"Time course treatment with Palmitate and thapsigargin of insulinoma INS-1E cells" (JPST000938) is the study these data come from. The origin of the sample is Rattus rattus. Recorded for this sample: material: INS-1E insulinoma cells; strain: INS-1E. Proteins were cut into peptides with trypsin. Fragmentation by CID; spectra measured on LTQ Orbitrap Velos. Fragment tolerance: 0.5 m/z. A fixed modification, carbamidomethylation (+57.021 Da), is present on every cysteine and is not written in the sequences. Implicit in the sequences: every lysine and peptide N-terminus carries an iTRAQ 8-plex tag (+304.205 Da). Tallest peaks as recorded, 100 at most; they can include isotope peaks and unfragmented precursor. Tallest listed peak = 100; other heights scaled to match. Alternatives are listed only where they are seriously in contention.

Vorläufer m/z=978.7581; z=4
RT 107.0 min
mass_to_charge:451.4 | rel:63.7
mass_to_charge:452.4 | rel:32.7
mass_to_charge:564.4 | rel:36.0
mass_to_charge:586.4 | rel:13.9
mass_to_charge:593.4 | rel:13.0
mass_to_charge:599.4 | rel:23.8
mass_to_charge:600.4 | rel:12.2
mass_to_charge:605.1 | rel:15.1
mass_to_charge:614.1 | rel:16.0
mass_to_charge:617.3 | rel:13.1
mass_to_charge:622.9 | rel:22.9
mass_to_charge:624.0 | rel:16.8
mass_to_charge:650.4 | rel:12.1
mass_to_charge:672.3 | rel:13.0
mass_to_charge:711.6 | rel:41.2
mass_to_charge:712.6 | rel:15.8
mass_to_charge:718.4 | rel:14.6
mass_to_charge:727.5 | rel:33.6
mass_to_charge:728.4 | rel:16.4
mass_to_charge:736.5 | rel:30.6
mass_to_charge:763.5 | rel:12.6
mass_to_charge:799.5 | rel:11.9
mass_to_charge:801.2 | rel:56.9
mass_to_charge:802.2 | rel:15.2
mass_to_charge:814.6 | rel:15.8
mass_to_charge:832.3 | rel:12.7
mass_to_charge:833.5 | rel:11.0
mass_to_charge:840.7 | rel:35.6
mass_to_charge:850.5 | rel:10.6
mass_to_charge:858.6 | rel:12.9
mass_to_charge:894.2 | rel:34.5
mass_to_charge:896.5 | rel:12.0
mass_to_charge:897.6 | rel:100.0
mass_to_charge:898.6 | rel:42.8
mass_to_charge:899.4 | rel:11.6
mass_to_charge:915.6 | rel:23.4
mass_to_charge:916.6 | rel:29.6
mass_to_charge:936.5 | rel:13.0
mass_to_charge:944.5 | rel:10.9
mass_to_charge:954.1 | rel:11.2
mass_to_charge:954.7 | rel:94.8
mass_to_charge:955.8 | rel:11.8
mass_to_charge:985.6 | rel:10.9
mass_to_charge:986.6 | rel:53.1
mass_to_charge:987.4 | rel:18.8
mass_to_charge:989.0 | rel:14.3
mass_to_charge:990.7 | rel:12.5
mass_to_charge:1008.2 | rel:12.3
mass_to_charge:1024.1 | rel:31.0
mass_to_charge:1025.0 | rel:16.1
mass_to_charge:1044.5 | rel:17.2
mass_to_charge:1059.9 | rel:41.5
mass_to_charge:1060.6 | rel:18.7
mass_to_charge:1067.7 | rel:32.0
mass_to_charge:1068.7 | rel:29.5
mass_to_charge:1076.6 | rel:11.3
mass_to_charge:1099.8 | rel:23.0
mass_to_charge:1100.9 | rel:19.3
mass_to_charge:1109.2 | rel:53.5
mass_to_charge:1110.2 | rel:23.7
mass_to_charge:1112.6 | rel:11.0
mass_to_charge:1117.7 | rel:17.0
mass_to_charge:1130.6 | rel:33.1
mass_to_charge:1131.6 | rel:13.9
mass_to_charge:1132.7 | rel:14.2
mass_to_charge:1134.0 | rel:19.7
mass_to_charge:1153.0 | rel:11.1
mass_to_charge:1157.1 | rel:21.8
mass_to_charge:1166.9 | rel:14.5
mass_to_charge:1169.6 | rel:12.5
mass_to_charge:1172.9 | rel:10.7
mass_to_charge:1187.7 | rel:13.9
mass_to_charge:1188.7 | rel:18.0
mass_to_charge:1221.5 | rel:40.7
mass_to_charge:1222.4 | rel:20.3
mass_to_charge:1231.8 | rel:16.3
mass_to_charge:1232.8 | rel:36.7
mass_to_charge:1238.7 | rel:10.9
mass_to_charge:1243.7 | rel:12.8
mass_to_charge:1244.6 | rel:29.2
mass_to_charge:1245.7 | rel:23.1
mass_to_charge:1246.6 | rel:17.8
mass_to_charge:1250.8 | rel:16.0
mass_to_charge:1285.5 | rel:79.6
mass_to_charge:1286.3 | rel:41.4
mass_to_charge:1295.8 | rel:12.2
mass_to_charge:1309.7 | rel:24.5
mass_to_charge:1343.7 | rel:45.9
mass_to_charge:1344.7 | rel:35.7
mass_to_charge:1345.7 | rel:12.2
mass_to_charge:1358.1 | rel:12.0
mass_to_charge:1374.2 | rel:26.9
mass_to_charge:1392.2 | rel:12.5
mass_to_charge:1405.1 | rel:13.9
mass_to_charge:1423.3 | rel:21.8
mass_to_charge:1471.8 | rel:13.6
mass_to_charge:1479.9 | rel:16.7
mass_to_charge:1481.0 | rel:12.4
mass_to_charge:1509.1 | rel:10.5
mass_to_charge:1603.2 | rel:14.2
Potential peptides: {"M(ox)FQSTAGSGGVQEDALM(ox)AVSTLVEVLGGEFLK": "99%"}
Chemical formula: C157[13C]14H279N41[15N]2O56S2
Calculated monoisotopic mass: 3911.0158 Da
Error: -3.2 ppm
Bonds covered: 21 of 31
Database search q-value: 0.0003
Source protein: Importin subunit beta-1 (Kpnb1, P52296)
Position in protein: 613-644
Observed mass: 3911.003 Da
Stretches of unproven order: M1-F2, S4-T5, G7-S8, D14-M17, S20-V23, E24-V25
Fragment annotation:
451.4	y1
564.4	y2
599.4	b2
600.4	b2+i
711.6	y3
712.6	y3+i
727.5	b3
728.4	b3+i
840.7	y4
897.6	y5
898.6	y5+i
915.6	b5
954.7	y6
955.8	y6+i
986.6	b6
987.4	b6+i
1024.1	b17(2+)
1059.9	b18(2+)
1067.7	y7
1109.2	b19(2+)
1112.6	b8-H2O
1130.6	b8
1131.6	b8+i
1157.1	y19(2+)
1169.6	b9-H2O
1187.7	b9
1221.5	y20(2+)
1244.6	b10
1245.7	b10+i
1250.8	b22-H2O(2+)
1285.5	y21(2+)
1295.8	y9
1343.7	b11
1344.7	b11+i
1423.3	b25(2+)
1471.8	b12
1479.9	b26(2+)